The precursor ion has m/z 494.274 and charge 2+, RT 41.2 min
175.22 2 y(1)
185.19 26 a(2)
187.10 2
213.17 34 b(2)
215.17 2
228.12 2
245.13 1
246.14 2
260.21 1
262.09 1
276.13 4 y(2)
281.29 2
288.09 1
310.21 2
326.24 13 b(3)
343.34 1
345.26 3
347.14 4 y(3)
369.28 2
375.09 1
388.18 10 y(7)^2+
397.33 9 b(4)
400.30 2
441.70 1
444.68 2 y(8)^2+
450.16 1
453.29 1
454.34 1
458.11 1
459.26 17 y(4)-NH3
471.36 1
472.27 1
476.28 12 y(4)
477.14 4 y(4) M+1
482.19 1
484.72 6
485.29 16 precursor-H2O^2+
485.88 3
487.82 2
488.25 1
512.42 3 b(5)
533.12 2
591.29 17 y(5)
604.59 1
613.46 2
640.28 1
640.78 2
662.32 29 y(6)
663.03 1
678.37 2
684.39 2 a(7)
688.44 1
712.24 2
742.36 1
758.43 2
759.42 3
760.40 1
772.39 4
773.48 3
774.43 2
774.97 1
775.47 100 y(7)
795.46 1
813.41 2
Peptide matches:
* VILADEATR	high, 99%
PTMs: none
Intensity explained: 79%
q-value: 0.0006
Protein: Tyrosine--tRNA ligase (AB1Y20_001405, A0AB34K7N4)
Species: Prymnesium parvum
Residues the ladder does not order: none

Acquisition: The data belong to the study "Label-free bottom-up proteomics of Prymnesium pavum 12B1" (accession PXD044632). The sample was obtained from Prymnesium parvum. Sample details: strain: 12B1; material: lyophilized cell pellet; extract: tryptic peptides (urea/SDS lysate). Enzyme used for proteolysis: trypsin. Acquisition details: instrument Orbitrap Fusion, fragmentation CID. Expect fragment mass errors of up to 0.5 m/z.